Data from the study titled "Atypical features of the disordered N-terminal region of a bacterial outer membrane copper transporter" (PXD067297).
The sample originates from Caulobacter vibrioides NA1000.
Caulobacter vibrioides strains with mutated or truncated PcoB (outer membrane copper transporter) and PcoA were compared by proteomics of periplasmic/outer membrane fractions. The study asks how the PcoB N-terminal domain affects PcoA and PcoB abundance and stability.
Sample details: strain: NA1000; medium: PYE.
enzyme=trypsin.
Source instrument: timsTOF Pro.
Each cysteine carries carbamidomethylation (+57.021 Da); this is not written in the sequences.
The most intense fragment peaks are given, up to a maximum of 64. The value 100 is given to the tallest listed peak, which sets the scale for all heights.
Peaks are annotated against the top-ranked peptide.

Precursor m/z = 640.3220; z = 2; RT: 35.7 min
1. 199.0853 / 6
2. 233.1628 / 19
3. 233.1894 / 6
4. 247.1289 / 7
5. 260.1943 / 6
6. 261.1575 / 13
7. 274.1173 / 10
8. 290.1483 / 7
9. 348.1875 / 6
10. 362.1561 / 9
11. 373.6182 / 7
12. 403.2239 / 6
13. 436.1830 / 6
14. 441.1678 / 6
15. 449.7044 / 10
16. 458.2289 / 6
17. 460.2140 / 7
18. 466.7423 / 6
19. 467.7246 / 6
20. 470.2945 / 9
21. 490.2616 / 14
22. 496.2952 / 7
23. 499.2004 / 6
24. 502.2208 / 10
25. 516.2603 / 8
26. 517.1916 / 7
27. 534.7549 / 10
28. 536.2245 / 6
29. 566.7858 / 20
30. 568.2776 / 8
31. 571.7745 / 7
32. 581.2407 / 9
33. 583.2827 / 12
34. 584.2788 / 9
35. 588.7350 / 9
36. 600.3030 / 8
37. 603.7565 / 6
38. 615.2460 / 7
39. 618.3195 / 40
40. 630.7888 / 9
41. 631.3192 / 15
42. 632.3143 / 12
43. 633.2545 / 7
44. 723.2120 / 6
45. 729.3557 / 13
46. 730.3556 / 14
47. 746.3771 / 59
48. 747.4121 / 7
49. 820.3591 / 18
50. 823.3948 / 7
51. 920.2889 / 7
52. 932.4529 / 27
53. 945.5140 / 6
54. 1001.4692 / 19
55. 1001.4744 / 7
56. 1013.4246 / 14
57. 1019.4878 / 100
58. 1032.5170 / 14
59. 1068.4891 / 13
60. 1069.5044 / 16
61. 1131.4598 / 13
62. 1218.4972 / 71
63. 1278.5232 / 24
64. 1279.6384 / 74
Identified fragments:
233.1628 a2
261.1575 b2
290.1483 y2
348.1875 b3
403.2239 y3
490.2616 y4
516.2603 b4-H2O
566.7858 y9 2+
600.3030 y5-H2O
618.3195 y5
631.3192 parent-H2O 2+
729.3557 y6-NH3
746.3771 y6
932.4529 y7
1001.4744 y8-H2O
1019.4878 y8
1279.6384 parent
Sequence: FLSWQQSIDR 99%
Calculated mass: 1278.6357 Da
Error: -4.9 ppm
Bond coverage: 8 of 9
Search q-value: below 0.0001
Protein match: CtrA inhibitory protein SciP (sciP, A0A0H3C507)
Taxon: Caulobacter vibrioides
Termini: one end was not made by the enzyme